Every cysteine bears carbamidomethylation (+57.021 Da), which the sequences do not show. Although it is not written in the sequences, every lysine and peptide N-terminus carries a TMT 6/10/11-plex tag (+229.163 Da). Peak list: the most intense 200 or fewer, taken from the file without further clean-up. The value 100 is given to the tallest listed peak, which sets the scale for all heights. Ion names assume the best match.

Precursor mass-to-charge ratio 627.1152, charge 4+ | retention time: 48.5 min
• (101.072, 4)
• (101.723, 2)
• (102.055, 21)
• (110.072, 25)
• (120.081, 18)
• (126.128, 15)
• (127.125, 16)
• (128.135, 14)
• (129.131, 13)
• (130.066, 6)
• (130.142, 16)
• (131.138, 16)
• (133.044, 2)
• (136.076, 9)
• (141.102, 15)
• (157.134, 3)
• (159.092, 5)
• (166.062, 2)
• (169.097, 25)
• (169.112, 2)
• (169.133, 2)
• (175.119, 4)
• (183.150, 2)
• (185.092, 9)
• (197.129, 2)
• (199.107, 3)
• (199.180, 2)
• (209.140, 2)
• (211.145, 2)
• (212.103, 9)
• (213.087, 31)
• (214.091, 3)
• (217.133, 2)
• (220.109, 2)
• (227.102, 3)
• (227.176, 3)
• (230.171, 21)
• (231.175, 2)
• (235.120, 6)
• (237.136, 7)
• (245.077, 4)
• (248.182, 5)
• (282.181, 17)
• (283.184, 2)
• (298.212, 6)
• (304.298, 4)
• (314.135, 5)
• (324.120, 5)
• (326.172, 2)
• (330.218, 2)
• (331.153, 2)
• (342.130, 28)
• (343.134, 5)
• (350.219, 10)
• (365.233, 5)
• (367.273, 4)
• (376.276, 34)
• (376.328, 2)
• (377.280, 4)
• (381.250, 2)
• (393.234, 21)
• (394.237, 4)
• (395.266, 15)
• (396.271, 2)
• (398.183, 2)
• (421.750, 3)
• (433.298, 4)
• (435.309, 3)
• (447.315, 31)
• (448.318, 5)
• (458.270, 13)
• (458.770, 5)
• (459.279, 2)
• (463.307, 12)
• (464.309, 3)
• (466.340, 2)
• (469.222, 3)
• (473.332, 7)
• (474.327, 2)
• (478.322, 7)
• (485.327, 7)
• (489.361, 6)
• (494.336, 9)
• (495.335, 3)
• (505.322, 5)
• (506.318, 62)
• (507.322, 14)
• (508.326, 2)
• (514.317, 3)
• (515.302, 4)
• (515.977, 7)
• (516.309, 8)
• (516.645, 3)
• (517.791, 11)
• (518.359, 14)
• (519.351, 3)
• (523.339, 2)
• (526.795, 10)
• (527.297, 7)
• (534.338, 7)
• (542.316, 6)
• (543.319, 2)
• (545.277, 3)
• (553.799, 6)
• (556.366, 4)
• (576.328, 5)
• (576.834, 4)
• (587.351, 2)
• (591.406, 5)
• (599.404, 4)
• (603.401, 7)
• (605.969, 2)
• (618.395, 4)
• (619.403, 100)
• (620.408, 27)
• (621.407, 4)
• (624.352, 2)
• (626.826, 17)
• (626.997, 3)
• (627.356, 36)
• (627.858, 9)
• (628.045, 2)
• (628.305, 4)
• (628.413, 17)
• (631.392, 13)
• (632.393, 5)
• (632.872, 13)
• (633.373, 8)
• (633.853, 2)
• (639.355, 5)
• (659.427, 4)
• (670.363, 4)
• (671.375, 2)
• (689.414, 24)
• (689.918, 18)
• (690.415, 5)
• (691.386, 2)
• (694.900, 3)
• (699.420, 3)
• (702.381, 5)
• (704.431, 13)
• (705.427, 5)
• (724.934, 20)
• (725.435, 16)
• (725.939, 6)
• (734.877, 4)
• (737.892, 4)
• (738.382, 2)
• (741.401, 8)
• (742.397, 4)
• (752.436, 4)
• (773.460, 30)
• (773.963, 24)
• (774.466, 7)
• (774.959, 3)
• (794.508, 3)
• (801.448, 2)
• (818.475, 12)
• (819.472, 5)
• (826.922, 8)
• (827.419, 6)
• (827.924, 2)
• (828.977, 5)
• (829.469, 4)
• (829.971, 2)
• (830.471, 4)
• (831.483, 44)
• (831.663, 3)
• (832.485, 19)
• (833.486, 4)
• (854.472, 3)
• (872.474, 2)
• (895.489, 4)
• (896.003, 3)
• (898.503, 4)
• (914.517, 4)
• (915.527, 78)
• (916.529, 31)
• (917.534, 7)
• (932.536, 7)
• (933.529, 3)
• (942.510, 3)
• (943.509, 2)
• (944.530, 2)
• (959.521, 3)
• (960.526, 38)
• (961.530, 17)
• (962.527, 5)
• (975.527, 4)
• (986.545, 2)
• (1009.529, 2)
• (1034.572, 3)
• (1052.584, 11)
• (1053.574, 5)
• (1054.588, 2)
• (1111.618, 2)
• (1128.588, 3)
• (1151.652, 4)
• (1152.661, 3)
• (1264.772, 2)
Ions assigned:
y1: 376.276
y2: 447.315
y4: 704.431
y5: 818.475
y6: 915.527
y6++: 458.270
y7: 1052.584
y7++: 526.795
y8: 1151.652
y8++: 576.328
y9++: 632.872
y10++: 689.414
y11++: 724.934
y12++: 773.460
y12+++: 515.977
y14++: 895.489
b1: 393.234
b2: 506.318
b3: 619.403
b5: 831.483
b6: 960.526
y5-NH3: 801.448
y6-NH3: 898.503
y13-H2O++: 828.977
b6-H2O: 942.510
a2: 478.322
a3: 591.406
a6: 932.536
int. PA-CO: 141.102
int. PA: 169.097
int. LP-CO: 183.150
int. PD-CO: 185.092
int. EP-CO: 199.107
int. IL-CO: 199.180
int. VH-CO: 209.140
int. LP: 211.145
int. PN: 212.103
int. PD: 213.087
int. EP: 227.102
int. IL: 227.176
int. HP: 235.120
int. VH: 237.136
int. DE: 245.077
int. PAI: 282.181
int. AII: 298.212
int. PDE-H2O: 324.120
int. LPD: 326.172
int. PDE: 342.130
int. IVH: 350.219
int. PAII: 395.266
int. PNW: 398.183
int. PNWA: 469.222
int. PAIIV: 494.336
int. PAIIVH: 631.392
imm(E): 102.055
imm(H): 110.072
imm(Y): 136.076
imm(W): 159.092
whole tag: 230.171
tag reporter: 126.128
tag reporter: 127.125
tag reporter: 128.135
tag reporter: 129.131
tag reporter: 130.142
tag reporter: 131.138
int. PD iso1: 214.091
whole tag iso1: 231.175
int. PAI iso1: 283.184
int. PDE iso1: 343.134
y1 iso1: 377.280
b1 iso1: 394.237
int. PAII iso1: 396.271
y2 iso1: 448.318
y6++ iso1: 458.770
int. PAIIV iso1: 495.335
b2 iso1: 507.322
b2 iso2: 508.326
y12+++ iso1: 516.309
y12+++ iso2: 516.645
y7++ iso1: 527.297
y8++ iso1: 576.834
b3 iso1: 620.408
b3 iso2: 621.407
int. PAIIVH iso1: 632.393
y9++ iso1: 633.373
y10++ iso1: 689.918
y10++ iso2: 690.415
y11++ iso1: 725.435
y11++ iso2: 725.939
y12++ iso1: 773.963
y12++ iso2: 774.466
y5 iso1: 819.472
b5 iso1: 832.485
b5 iso2: 833.486
y6 iso1: 916.529
y6 iso2: 917.534
b6-H2O iso1: 943.509
b6 iso1: 961.530
b6 iso2: 962.527
y8 iso1: 1152.661
Ranked matches: {"YILPDEPAIIVHPNWAAK": "very strong"}
Modifications: only the fixed ones
Calculated monoisotopic mass: 2504.4197 Da
Share of listed intensity explained: 74%
Cleavages seen: 16 of 17
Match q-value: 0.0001
Residues whose order the peaks leave open: W15-A16

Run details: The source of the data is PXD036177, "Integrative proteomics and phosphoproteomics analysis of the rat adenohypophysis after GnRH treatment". Taxonomy: Rattus norvegicus. Conditions of this sample: material: adenohypophysis; multiplexed conditions: negative control and GnRH (gonadorelin) treated. Protease used: trypsin. The measurements used Q Exactive HF as the mass spectrometer and HCD for fragmentation.